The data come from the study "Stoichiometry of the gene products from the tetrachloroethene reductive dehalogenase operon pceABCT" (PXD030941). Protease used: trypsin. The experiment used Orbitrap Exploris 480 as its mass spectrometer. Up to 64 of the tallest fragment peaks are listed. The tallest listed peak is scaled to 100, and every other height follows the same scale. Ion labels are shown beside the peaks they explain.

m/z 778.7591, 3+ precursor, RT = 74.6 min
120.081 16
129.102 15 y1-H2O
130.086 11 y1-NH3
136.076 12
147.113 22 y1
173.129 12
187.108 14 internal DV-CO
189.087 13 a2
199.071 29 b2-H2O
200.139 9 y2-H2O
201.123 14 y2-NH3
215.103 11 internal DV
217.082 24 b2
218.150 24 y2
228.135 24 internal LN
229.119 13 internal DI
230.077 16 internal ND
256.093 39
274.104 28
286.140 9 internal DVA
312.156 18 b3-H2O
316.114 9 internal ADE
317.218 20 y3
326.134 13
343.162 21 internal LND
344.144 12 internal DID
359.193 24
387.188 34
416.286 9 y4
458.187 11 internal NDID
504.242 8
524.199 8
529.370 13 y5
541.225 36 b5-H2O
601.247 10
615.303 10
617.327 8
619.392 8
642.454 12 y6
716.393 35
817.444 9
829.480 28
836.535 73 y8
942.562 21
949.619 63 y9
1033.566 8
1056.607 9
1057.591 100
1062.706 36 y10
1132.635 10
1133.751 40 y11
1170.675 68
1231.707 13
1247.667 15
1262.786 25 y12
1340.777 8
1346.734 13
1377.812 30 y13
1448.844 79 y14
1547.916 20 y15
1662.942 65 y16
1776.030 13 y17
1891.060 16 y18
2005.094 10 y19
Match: ESLNDIDVADEALLGHILVVAK (confident)
PTMs: none; Chemical formula: C103H172N26O35; Precursor mass error: +3.3 ppm; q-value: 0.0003; Neutral mass: 2333.255 Da; Residues the ladder does not order: E1-S2, G15-H16
Probable second peptide in the scan: LPDSWTEASTTLDVTVLGADNK, charge 3, m/z 778.39; its peaks: y5 504.242, y6 617.327, y7 716.393, y8 817.444